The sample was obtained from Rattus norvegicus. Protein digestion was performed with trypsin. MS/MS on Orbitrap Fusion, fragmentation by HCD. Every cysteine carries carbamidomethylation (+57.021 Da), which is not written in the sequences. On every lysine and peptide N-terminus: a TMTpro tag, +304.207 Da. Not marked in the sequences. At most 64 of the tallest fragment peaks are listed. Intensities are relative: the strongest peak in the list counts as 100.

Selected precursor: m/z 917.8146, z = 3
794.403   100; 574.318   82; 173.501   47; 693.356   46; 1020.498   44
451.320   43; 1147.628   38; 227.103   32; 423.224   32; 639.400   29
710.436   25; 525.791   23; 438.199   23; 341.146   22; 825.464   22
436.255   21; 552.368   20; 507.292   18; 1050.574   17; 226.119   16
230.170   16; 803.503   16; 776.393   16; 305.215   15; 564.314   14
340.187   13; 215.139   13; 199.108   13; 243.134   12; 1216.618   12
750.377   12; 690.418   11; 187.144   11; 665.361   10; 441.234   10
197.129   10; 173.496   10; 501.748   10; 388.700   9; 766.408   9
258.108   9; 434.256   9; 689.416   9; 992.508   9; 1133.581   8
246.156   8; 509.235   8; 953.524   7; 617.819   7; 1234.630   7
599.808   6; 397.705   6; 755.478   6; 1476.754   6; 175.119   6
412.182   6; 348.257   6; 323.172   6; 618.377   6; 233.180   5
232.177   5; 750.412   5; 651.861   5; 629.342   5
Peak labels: 451.320 is y1, 552.368 is y2, 639.400 is y3, 710.436 is y4, 825.464 is y5, 953.524 is y6, 1050.574 is y7, 525.791 is y7++, 1147.628 is y8, 574.318 is y8++, 436.255 is b1, 507.292 is b2, 564.314 is b3, 693.356 is b4, 794.403 is b5, 1020.498 is b7, 1133.581 is b8, 1234.630 is b9, 1476.754 is b11, 629.342 is y9-H2O++, 750.412 is y11-H2O++, 776.393 is b5-H2O, 1216.618 is b9-H2O, 665.361 is a4, 766.408 is a5, 992.508 is a7, 187.144 is int LT-CO, 197.129 is int LT-H2O, 199.108 is int TP, 215.139 is int LT, 226.119 is int QP, 227.103 is int PE, 243.134 is int EL, 258.108 is int EQ, 323.172 is int QPP, 340.187 is int PEL, 341.146 is int PQD, 412.182 is int PQDA, 438.199 is int PPQD, 441.234 is int TPEL, 509.235 is int PPQDA, 305.215 is cleaved tag
Rank 1: MAGETPELTLEQPPQDASTK
Reliability: high, 99%
Mods: only the fixed ones
Calculated mass: 2750.4294 Da
Matched intensity: 78%
Backbone bonds with an ion: 17 of 19
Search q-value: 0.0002
Precursor neutral mass: 2750.422 Da
Stretches of unproven order: P6-E7, L10-E11